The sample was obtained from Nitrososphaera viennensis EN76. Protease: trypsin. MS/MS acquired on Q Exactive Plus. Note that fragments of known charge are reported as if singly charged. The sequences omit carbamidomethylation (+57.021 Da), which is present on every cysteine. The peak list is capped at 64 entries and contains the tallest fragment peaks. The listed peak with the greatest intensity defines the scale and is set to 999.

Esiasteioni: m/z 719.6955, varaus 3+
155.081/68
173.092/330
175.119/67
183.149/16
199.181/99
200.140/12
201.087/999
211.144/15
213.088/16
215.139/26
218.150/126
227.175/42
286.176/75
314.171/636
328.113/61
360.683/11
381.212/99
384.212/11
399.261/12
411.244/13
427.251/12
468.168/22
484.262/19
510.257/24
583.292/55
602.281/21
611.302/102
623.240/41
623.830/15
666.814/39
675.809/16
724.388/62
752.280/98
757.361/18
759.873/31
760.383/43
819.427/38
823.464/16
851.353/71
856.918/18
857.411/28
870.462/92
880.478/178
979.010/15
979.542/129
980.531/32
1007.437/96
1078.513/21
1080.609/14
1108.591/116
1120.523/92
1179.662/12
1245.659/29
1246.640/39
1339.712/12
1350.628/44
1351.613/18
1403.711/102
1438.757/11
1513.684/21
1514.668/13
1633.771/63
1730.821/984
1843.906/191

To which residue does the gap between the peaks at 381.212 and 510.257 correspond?
The difference is 129.045, which corresponds to glutamate (E), residue mass 129.043.

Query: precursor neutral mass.
2156.065 Da [(m/z − 1.00728) × 3].

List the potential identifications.
AEILPDDGTHEVGVITEYAK
Reliability: confident, 99%

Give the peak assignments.
a2 at 173.092, int. LP-CO at 183.149, int. IL-CO at 199.181, y2-H2O at 200.140, b2 at 201.087, int. LP at 211.144, int. PD at 213.088, int. IT at 215.139, y2 at 218.150, int. IL at 227.175, a3 at 286.176, b3 at 314.171, int. PDD at 328.113, y3 at 381.212, a4 at 399.261, b4 at 427.251, y4 at 510.257, y5 at 611.302, int. PDDGTH at 623.240, y6 at 724.388, y14++ at 759.873, y7 at 823.464, y16-H2O++ at 856.918, y16-NH3++ at 857.411, y8 at 880.478, y18++ at 979.010, y9 at 979.542, y10 at 1108.591, y11 at 1245.659, y13 at 1403.711, y15 at 1633.771, y16 at 1730.821, y17 at 1843.906

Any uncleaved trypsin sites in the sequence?
None present.

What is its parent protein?
Putative universal stress family protein (NVIE_014840, A0A060HKA6), residues 98 to 117.

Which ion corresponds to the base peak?
m/z 201.087: b2, the first 2 residues (AE), charge 1+.

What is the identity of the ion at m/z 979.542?
At m/z 979.542 the ion is y9, which denotes the last 9 residues (VGVITEYAK), charge 1+.